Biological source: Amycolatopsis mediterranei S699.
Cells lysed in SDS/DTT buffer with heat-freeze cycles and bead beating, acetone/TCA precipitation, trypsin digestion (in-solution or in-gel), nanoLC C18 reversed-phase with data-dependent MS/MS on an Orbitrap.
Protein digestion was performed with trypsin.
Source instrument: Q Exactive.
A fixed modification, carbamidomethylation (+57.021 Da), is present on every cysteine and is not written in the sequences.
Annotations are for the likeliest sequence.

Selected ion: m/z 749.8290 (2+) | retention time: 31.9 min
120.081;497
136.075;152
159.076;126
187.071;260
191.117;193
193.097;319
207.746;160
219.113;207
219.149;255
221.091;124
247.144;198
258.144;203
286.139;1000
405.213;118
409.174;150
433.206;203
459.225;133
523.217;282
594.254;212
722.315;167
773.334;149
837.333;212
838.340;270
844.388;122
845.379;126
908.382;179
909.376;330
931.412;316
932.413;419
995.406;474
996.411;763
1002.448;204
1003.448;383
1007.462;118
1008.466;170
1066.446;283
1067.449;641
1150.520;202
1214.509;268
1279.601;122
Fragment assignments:
409.174  y3
523.217  y4
594.254  y5
722.315  y6
837.333  y7
908.382  y8
995.406  y9
1066.446  y10
187.071  b2
286.139  b3
433.206  b4
931.412  y9-CH4SO
1002.448  y10-CH4SO
159.076  a2
258.144  a3
405.213  a4
120.081  imm F
Call: ADVFASADQANM(+15.99)DK
Assignment confidence: confident
Close rivals: none in contention
Mods: oxidation on M12
Chemical formula: C61H95N17O25S
Calculated mass: 1497.6406 Da
Cleavages seen: 10 of 13
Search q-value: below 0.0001
From protein: Molybdate ABC transporter periplasmic protein (RAM_43695, A0A9R0P6G8)
Position in protein: 96-109
Taxon: Amycolatopsis mediterranei
Measured neutral mass: 1497.643 Da